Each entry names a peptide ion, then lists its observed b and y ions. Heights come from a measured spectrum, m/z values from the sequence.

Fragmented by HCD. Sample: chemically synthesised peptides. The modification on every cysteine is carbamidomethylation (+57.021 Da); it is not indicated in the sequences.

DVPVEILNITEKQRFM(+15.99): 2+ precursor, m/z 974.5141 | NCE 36
166.0532	71	y1
215.1026	341	b2
312.1554	729	b3
313.1216	94	y2
411.2238	106	b4
469.2228	317	y3
534.7789	24	y8++
540.2664	729	b5
591.8004	106	y9++
597.2814	353	y4
648.3425	176	y10++
653.3505	376	b6
704.8845	165	y11++
725.3763	411	y5
766.4345	118	b7
769.4058	235	y12++
818.4568	59	b14++
818.9400	82	y13++
854.4189	270	y6
867.4664	999	y14++
880.4775	59	b8
891.9911	24	b15++
917.0005	35	y15++
955.4666	835	y7
993.5615	59	b9
1068.5507	306	y8
1182.5936	646	y9
1295.6776	411	y10
1408.7617	71	y11

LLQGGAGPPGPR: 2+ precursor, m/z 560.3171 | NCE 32
175.1190	10	y1
227.1754	230	b2
272.1717	30	y2
290.6637	40	y6++
329.1932	70	y3
355.2340	70	b3
412.2554	30	b4
426.2459	160	y4
447.2330	80	y10++
503.7751	30	y11++
523.2987	310	y5
580.3202	430	y6
651.3573	100	y7
708.3787	230	y8
765.4002	999	y9
893.4588	500	y10
1006.5428	30	y11

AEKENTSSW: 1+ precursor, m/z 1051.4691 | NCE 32
292.1292	180	y2
329.1819	280	b3
458.2245	999	b4
572.2675	509	b5
673.3151	519	b6
760.3472	330	b7
847.3792	280	b8
851.3893	539	y7

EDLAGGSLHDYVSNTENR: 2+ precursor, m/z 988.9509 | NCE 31
175.1190	250	y1
245.0768	460	b2
289.1619	390	y2
358.1609	320	b3
418.2045	100	y3
498.2251	60	b10++
519.2521	190	y4
617.7760	330	y10++
630.2729	90	b7
633.2951	150	y5
674.3180	80	y11++
720.3271	829	y6
746.3448	150	y13++
774.8555	390	y14++
780.3522	60	b15++
810.3741	370	y15++
819.3955	410	y7
866.9161	370	y16++
880.4159	160	b9
982.4589	899	y8
995.4429	230	b10
1097.4858	959	y9
1158.5062	150	b11
1234.5447	999	y10
1257.5746	130	b12
1347.6288	290	y11
1434.6608	140	y12
1491.6823	150	y13
1548.7037	320	y14
1619.7408	200	y15
1688.7399	60	b16
1732.8250	60	y16

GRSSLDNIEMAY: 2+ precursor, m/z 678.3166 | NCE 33
182.0812	410	y1
214.1299	10	b2
253.1183	310	y2
301.1619	10	b3
365.6776	60	b7++
384.1588	40	y3
422.2196	120	b8++
486.7409	70	b9++
501.2780	40	b5
552.2611	10	b10++
616.3049	240	b6
730.3478	549	b7
843.4319	270	b8
972.4745	999	b9
1103.5150	220	b10
1174.5521	90	b11

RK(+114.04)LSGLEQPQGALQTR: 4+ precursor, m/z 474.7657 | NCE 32
175.1190	60	y1
259.1583	30	y4++
276.1666	110	y2
328.6956	20	b5++
385.2376	100	b6++
399.2463	20	b2
404.2252	390	y3
417.8983	10	b10+++
435.7432	160	y8++
436.9055	10	b11+++
449.7589	200	b7++
512.3303	70	b3
513.7881	220	b8++
517.3093	420	y4
562.3146	50	b9++
588.3464	140	y5
599.3624	70	b4
626.3439	20	b10++
645.3679	999	y6
654.8546	50	b11++
656.3839	110	b5
690.3731	20	b12++
769.4679	260	b6
773.4265	110	y7
870.4792	160	y8
898.5105	250	b7
1026.5691	210	b8

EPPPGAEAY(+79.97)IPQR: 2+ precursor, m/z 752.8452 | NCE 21
175.1190	20	y1
400.2303	300	y3
513.3143	70	y4
639.7975	999	y11++
688.3239	40	y12++
756.3440	90	y5
827.3811	110	y6
956.4237	80	y7
1027.4608	30	y8
1084.4823	10	y9
1181.5350	70	y10
1278.5878	40	y11

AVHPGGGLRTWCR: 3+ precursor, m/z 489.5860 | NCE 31
175.1190	30	y1
308.1717	110	b3
531.7667	60	y9++
580.2931	999	y10++
648.8226	110	y11++

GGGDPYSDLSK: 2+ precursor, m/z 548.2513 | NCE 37
115.0502	689	b2
147.1128	200	y1
172.0717	949	b3
234.1448	450	y2
287.0986	519	b4
347.2289	380	y3
384.1514	60	b5
405.2056	909	y7++
462.2558	220	y4
462.7191	20	y8++
547.2147	20	b6
549.2878	819	y5
712.3512	629	y6
809.4039	999	y7
924.4309	30	y8
981.4524	30	y9